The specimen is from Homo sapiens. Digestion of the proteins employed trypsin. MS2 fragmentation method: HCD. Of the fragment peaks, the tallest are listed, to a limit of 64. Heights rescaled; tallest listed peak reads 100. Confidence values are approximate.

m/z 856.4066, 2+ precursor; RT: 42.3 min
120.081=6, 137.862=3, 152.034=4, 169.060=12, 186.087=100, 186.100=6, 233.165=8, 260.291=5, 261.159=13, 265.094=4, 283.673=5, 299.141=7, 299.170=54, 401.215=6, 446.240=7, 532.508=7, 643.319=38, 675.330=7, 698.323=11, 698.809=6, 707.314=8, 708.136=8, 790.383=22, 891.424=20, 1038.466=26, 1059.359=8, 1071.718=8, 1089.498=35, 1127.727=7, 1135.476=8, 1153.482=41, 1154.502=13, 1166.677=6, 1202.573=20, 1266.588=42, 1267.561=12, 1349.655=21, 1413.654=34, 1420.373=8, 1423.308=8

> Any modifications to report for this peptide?
Yes, oxidation on M7.

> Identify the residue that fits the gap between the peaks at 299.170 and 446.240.
Measured gap 147.070 versus residue mass 147.068: a match to phenylalanine (F).

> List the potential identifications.
GQIFLDM[Oxidation]TFGSGGHTK
Estimated confidence: very high
Competing matches: none close

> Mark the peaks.
120.081 (imm(F)); 169.060 (b2-NH3); 186.087 (b2); 233.165 (int IF-CO); 261.159 (int IF); 299.170 (b3); 446.240 (b4); 643.319 (y7); 675.330 (y13-CH4SO 2+); 698.323 (y13-H2O 2+); 698.809 (y13-NH3 2+); 707.314 (y13 2+); 790.383 (y8); 891.424 (y9); 1038.466 (y10); 1089.498 (y11-CH4SO); 1135.476 (y11-H2O); 1153.482 (y11); 1202.573 (y12-CH4SO); 1266.588 (y12); 1413.654 (y13)

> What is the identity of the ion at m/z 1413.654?
At m/z 1413.654 the ion is y13, which denotes the last 13 residues (FLDMTFGSGGHTK), charge 1+.

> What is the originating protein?
12S rRNA N(4)-cytidine methyltransferase METTL15 (METTL15, A6NJ78), residues 89 to 104 (shared; other genes: 1).

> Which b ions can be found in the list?
b2, b3 and b4.

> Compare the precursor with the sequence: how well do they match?
That is an error of -2.9 ppm, since the calculated m/z is 856.4091.